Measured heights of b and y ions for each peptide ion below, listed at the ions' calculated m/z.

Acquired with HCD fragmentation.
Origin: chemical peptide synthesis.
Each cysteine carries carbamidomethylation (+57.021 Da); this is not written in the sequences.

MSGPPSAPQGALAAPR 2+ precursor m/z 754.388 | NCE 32
175.12 1 y1
219.08 1 b2
272.17 9 y2
276.10 3 b3
343.21 5 y3
373.15 3 b4
414.25 5 y4
440.75 6 y9^2
470.21 1 b5
476.27 1 y10^2
527.33 4 y5
557.24 1 b6
568.31 7 y12^2
598.37 2 y6
616.84 55 y13^2
628.28 5 b7
645.35 3 y14^2
655.39 7 y7
688.87 1 y15^2
783.45 3 y8
880.50 100 y9
951.54 17 y10
981.45 1 b11
1038.57 14 y11
1135.62 44 y12
1232.67 2 y13
1289.70 3 y14
1376.73 1 y15

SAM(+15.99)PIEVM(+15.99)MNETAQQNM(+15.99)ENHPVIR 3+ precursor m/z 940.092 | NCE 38
159.08 23 b2
175.12 27 y1
288.20 10 y2
306.11 20 b3
387.27 6 y3
403.16 3 b4
484.32 100 y4
621.38 20 y5
735.43 15 y6
864.47 11 y7
1011.50 4 y8
1125.55 5 y9
1253.61 3 y10
1381.66 3 y11

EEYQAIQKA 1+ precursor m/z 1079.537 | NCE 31
218.15 28 y2
259.09 39 b2
346.21 14 y3
422.16 18 b3
459.29 23 y4
530.33 21 y5
550.21 28 b4
621.25 100 b5
734.34 24 b6
821.45 7 y7
862.39 5 b7

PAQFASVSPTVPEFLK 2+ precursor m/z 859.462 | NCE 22
147.11 6 y1
169.10 3 b2
260.20 5 y2
297.16 36 b3
407.27 4 y3
444.22 26 b4
515.26 52 b5
602.29 23 b6
633.36 100 y5
701.36 28 b7
775.42 11 y14^2
788.39 39 b8
810.94 2 y15^2
930.53 50 y8
1017.56 82 y9
1085.56 37 b11
1116.63 19 y10
1203.66 40 y11
1274.70 20 y12
1311.66 3 b13
1421.77 14 y13
1571.81 4 b15

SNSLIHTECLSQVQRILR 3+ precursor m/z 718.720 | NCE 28
175.12 11 y1
202.08 9 b2
289.11 11 b3
402.20 12 b4
515.28 4 b5
701.39 17 y11^2
751.91 39 y12^2
820.44 100 y13^2
876.98 40 y14^2
933.52 8 y15^2
977.04 16 y16^2

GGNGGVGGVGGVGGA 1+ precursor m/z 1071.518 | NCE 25
343.14 4 b5
417.21 16 y6
442.20 8 b6
499.23 5 b7
516.28 19 y7
556.25 7 b8
573.30 33 y8
630.32 100 y9
655.32 42 b9
712.34 17 b10
729.39 11 y10
769.36 19 b11
786.41 13 y11
843.43 18 y12
868.43 62 b12
925.45 19 b13
957.47 9 y13
982.47 20 b14